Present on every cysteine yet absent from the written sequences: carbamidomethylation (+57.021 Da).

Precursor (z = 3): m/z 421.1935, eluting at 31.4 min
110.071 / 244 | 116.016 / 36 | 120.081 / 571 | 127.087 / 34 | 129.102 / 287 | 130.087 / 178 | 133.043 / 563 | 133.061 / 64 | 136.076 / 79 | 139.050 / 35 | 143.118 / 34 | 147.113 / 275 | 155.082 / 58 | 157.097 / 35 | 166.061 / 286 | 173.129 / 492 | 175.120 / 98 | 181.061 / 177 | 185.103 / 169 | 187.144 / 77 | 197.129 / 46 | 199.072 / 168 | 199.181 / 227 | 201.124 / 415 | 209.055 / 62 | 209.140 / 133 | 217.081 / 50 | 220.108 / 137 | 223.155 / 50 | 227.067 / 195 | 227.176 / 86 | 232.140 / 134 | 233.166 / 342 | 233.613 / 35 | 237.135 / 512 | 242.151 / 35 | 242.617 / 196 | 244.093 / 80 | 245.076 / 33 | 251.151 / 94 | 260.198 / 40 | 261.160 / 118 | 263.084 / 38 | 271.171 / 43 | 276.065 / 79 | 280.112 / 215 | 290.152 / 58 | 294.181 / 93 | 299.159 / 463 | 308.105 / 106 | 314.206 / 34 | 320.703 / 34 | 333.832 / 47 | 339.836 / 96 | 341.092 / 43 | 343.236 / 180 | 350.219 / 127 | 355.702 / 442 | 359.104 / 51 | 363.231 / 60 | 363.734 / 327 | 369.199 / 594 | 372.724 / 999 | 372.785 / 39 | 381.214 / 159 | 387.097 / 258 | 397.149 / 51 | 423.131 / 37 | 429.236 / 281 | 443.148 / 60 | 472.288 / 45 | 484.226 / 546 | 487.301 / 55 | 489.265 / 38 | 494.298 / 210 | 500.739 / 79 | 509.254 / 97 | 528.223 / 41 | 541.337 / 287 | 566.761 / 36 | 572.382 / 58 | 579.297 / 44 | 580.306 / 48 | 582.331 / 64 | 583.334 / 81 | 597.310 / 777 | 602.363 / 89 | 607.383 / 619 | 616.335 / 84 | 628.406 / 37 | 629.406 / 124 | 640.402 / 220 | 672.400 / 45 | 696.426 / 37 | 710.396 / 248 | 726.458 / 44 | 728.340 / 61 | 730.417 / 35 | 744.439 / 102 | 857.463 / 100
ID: EDCFILDHGR [99%]
Molecular formula: C53H80N16O18S; Monoisotopic mass: 1260.5557 Da; Precursor mass error: +2.3 ppm; Backbone bonds with an ion: 9 of 9; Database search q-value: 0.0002; Protein: Gelsolin (Gsn, P13020); Measured neutral mass: 1260.559 Da
Ion assignments:
- 110.071: H immonium
- 120.081: F immonium
- 133.043: C(cam) immonium
- 175.120: y1
- 185.103: y3 2+
- 217.081: a2
- 227.067: b2-H2O
- 232.140: y2
- 233.613: y4-H2O 2+
- 242.617: y4 2+
- 245.076: b2
- 290.152: y5-H2O 2+
- 299.159: y5 2+
- 339.836: y8 3+
- 355.702: y6 2+
- 369.199: y3
- 387.097: b3-H2O
- 423.131: int(DCF)
- 429.236: y7 2+
- 484.226: y4
- 500.739: y8-NH3 2+
- 509.254: y8 2+
- 566.761: y9 2+
- 579.297: y5-H2O
- 597.310: y5
- 710.396: y6
- 857.463: y7

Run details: Sample from Mus musculus. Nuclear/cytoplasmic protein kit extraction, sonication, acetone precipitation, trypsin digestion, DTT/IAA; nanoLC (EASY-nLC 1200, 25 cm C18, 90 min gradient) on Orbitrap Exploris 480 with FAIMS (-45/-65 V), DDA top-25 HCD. Experimental condition: material: primary myoblasts; genotype: floxed control (Tnf flox); time: 2 days differentiation; extract: cytoplasmic protein fraction. Cleavage enzyme: trypsin. Setup: Orbitrap Exploris 480, HCD.